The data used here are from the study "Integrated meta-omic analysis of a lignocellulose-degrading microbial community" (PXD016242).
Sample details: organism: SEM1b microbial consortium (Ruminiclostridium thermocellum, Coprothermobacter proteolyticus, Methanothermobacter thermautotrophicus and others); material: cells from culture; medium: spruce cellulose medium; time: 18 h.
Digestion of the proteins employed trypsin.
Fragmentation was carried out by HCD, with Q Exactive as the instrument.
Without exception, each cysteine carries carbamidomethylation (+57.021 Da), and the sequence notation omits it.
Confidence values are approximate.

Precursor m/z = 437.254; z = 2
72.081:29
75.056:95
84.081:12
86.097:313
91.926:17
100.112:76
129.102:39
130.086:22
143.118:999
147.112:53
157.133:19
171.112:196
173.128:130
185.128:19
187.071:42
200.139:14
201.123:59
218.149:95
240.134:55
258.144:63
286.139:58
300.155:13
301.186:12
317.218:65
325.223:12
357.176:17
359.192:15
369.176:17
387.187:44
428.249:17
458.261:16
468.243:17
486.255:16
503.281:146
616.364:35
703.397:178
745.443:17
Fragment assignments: 147.112 = y1 +K | 218.149 = y2 +A | 317.218 = y3 +V | 503.281 = y5 +GE | 616.364 = y6 +L | 703.397 = y7 +S | 171.112 = b2 +GI | 258.144 = b3 +S | 428.249 = b5 +LG | 129.102 = y1-18 | 130.086 = y1-17 | 200.139 = y2-18 | 201.123 = y2-17 | 486.255 = y5-17 | 240.134 = b3-18 | 143.118 = a2 | 187.071 = internal GE | 286.139 = internal GEV | 300.155 = internal LGE | 357.176 = internal GEVA | 387.187 = internal SLGE | 72.081 = immonium V | 84.081 = immonium K-17 | 86.097 = immonium L/I
Leading candidate: GISLGEVAK (secure)
Modifications: none | Elemental formula: C38H68N10O13 | Monoisotopic mass: 872.4967 Da | Matched intensity: 85% | Bond coverage: 7 of 8 | From protein: Biotin and thiamin synthesis associated (Cthe_0654, A3DD60) | Location: 40-48 | Species: Acetivibrio thermocellus | Neutral mass: 872.493 Da